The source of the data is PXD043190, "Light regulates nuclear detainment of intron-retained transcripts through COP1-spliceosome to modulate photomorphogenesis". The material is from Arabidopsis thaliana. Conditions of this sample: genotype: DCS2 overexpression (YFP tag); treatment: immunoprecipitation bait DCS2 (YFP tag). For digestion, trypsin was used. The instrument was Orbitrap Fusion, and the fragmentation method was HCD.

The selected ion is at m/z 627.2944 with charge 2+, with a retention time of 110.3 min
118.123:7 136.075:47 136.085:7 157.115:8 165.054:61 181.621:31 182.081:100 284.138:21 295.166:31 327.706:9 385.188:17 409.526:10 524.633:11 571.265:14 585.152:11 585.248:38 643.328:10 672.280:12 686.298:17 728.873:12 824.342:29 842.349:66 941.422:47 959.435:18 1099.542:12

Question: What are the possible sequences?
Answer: TPWWDSSVIY [almost certain]

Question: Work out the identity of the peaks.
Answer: 136.075 imm(Y) | 182.081 y1 | 284.138 internal PW | 295.166 y2 | 385.188 b3 | 571.265 b4 | 585.248 internal PWWD | 672.280 internal PWWDS | 686.298 b5 | 842.349 b7-H2O | 941.422 b8-H2O | 959.435 b8

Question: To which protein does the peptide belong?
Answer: Alpha-dioxygenase 1 (DOX1, Q9SGH6), residues 216 to 225 (shared; other genes: 3).

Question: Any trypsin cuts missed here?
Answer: Missed sites: 0.

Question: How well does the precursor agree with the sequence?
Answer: Taking 627.2955 as the calculated m/z, the error equals -1.7 ppm.

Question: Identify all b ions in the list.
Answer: b3, b4, b5 and b8.